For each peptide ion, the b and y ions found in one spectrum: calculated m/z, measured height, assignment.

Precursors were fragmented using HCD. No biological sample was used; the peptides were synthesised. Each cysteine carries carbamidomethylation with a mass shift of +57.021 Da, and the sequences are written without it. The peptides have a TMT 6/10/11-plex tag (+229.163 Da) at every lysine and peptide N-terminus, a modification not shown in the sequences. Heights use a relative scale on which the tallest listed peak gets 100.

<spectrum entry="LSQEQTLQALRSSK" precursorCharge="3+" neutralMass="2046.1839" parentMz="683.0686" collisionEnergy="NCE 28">
<masses>343.25 376.28 410.27 430.29 445.78 463.31 509.81 550.34 558.34 566.36 616.88 680.91 687.39 745.43 749.43 809.46 815.45 836.46 852.98 916.49 1029.58</masses>
<heights>80 25 9 18 15 27 5 51 15 15 7 58 33 20 24 13 15 5 100 15 9</heights>
<assignment>"b1" "y1" "y5 2+" "b2" "y6 2+" "y2" "y7 2+" "y3" "b3" "y8 2+" "y9 2+" "y10 2+" "b4" "y11 2+" "b11 2+" "y12 2+" "b5" "b13 2+" "y13 2+" "b6" "b7"</assignment>
</spectrum>

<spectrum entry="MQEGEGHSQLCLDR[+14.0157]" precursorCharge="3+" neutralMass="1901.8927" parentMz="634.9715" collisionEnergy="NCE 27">
<masses>189.13 361.21 417.25 489.27 499.73 521.76 543.25 550.27 577.28 607.28 618.31 643.30 663.82 675.33 690.36 743.83 800.38 804.38 818.42 857.89 861.40 905.45 998.46</masses>
<heights>44 5 7 6 100 27 60 79 30 35 20 22 34 7 39 11 10 41 38 53 45 91 7</heights>
<assignment>"y1" "b1" "y3" "b2" "b7 2+" "y8 2+" "b8 2+" "y9 2+" "y4" "b9 2+" "b3" "y11 2+" "b10 2+" "b4" "y5" "b11 2+" "b12 2+" "b5" "y6" "b13 2+" "b6" "y7" "b7"</assignment>
</spectrum>

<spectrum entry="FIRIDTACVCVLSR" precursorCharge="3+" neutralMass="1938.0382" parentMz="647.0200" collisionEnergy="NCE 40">
<masses>175.12 262.15 323.72 375.24 377.24 380.26 437.77 474.30 488.29 490.32 523.81 603.83 634.33 653.36 733.40 759.51 781.91 782.91 839.45 874.53 882.97 893.43 964.47 1046.62 1065.52 1180.54 1206.65 1293.63 1305.72 1465.75</masses>
<heights>54 13 28 14 24 2 100 24 9 20 24 63 49 30 67 2 4 10 4 6 10 48 26 2 55 20 5 13 4 2</heights>
<assignment>"y1" "y2" "b3 2+" "y3" "b1" "b4 2+" "b5 2+" "y4" "b6 2+" "b2" "b7 2+" "b8 2+" "y5" "b9 2+" "y6" "b4" "y13 2+" "b11 2+" "b12 2+" "b5" "b13 2+" "y7" "y8" "b7" "y9" "y10" "b8" "y11" "b9" "b10"</assignment>
</spectrum>

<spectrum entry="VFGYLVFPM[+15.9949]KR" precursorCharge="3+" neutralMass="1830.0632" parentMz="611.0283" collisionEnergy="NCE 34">
<masses>175.12 329.24 696.39 751.92 809.48 908.54</masses>
<heights>33 67 67 67 100 67</heights>
<assignment>"y1" "b1" "b4" "y10 2+" "b5" "b6"</assignment>
</spectrum>

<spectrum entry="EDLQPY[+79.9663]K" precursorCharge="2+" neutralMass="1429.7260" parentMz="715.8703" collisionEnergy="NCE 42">
<masses>359.21 376.28 474.24 587.32 619.31 715.38 716.36 812.44 1072.53</masses>
<heights>19 30 100 28 5 36 72 1 1</heights>
<assignment>"b1" "y1" "b2" "b3" "y2" "b4" "y3" "b5" "y6"</assignment>
</spectrum>

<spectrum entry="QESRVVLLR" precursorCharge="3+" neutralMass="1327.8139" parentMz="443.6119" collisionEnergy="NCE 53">
<masses>175.12 288.20 358.23 365.71 401.29 415.24 421.78 464.77 487.27 500.36 574.30 599.42</masses>
<heights>100 15 52 46 15 4 2 2 32 16 12 9</heights>
<assignment>"y1" "y2" "b1" "b4 2+" "y3" "b5 2+" "y7 2+" "b6 2+" "b2" "y4" "b3" "y5"</assignment>
</spectrum>

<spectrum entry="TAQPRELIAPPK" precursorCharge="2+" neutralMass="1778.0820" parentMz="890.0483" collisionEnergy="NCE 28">
<masses>331.22 376.28 402.26 473.33 513.30 530.31 569.84 570.38 605.36 625.40 641.42 653.89 702.41 724.94 754.50 783.47 912.51 996.63 1025.59 1138.68 1209.72 1249.78 1306.77 1377.84 1448.88</masses>
<heights>10 54 10 31 3 30 6 100 16 13 28 18 3 5 3 5 7 4 7 20 62 10 4 3 6</heights>
<assignment>"b1" "y1" "b2" "y2" "b7 2+" "b3" "b8 2+" "y3" "b9 2+" "y9 2+" "y4" "b10 2+" "b11 2+" "y11 2+" "y5" "b5" "b6" "y7" "b7" "b8" "b9" "y9" "b10" "y10" "y11"</assignment>
</spectrum>

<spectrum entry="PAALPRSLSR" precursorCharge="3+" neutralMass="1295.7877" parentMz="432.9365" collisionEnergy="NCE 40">
<masses>175.12 262.15 327.22 358.21 375.24 398.26 414.76 418.27 450.27 461.79 462.27 469.30 485.79 582.38 679.43 715.42 828.51 899.54 970.58</masses>
<heights>53 7 2 10 6 71 3 8 4 5 26 100 8 19 1 5 1 3 3</heights>
<assignment>"y1" "y2" "b1" "y6 2+" "y3" "b2" "y7 2+" "b6 2+" "y8 2+" "b7 2+" "y4" "b3" "y9 2+" "b4" "b5" "y6" "y7" "y8" "y9"</assignment>
</spectrum>